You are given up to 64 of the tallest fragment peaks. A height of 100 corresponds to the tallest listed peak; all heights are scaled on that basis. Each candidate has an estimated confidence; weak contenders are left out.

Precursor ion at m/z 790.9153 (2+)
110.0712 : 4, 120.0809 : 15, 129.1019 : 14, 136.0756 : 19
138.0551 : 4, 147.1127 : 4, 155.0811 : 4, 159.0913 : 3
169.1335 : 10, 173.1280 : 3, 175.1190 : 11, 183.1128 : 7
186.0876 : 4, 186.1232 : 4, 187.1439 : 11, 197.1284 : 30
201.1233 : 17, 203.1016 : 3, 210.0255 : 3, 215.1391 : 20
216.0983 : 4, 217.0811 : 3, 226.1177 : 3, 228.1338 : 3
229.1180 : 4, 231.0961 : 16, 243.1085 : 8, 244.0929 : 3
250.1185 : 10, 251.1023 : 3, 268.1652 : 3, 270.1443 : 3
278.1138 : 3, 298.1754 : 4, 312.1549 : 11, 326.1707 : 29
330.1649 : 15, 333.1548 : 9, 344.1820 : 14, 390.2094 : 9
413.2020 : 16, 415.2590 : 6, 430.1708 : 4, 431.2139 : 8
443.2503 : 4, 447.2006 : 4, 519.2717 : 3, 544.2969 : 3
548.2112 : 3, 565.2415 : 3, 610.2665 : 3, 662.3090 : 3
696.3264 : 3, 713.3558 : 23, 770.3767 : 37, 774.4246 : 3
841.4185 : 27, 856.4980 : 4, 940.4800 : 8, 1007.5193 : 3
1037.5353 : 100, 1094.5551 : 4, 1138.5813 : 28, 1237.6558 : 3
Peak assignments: [(175.1190, "y1 +R"), (390.2094, "y4 +GGT"), (713.3558, "y7 +PPE"), (770.3767, "y8 +G"), (841.4185, "y9 +A"), (940.4800, "y10 +V"), (1037.5353, "y11 +P"), (519.2717, "y11^2"), (1138.5813, "y12 +T"), (1237.6558, "y13 +V"), (215.1391, "b2 +IT"), (344.1820, "b3 +E"), (443.2503, "b4 +V"), (544.2969, "b5 +T"), (696.3264, "y7-NH3"), (197.1284, "b2-H2O"), (326.1707, "b3-H2O"), (187.1439, "a2"), (155.0811, "internal GP"), (173.1280, "internal VT-CO"), (183.1128, "internal VT-H2O"), (201.1233, "internal VT"), (203.1016, "internal TE-CO"), (216.0983, "internal GGT"), (226.1177, "internal AGP"), (228.1338, "internal VAG"), (229.1180, "internal EV"), (231.0961, "internal TE"), (244.0929, "internal EGG"), (268.1652, "internal PVA"), (298.1754, "internal VTP"), (312.1549, "internal TEV-H2O"), (330.1649, "internal TEV"), (431.2139, "internal TEVT")]
Candidate peptides:
1. ITEVTPVAGPPEGGTR (99%)
Formula: C68H113N19O24 | Mass error: -2.9 ppm | Share of listed intensity explained: 73% | Backbone bonds with an ion: 10 of 15 | Protein match: Plexin-A2 (plxna2, A0AC58IM67) | Protein positions: 868-883 | Stretches of unproven order: I1-T2, P10-E12, G13-T15

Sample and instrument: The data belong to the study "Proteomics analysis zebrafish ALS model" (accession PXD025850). Organism(s): Danio rerio. Proteomics of 6 day old zebrafish larvae comparing a stable C9orf72 knockdown line (C9-miR, synthetic miRNA) with wild-type siblings. The study asks how reduced C9orf72 function alters the larval proteome in an ALS/FTD model. Conditions of this sample: material: whole larvae; time: 6 days post fertilization. For digestion, trypsin was used. Acquisition was done on Q Exactive.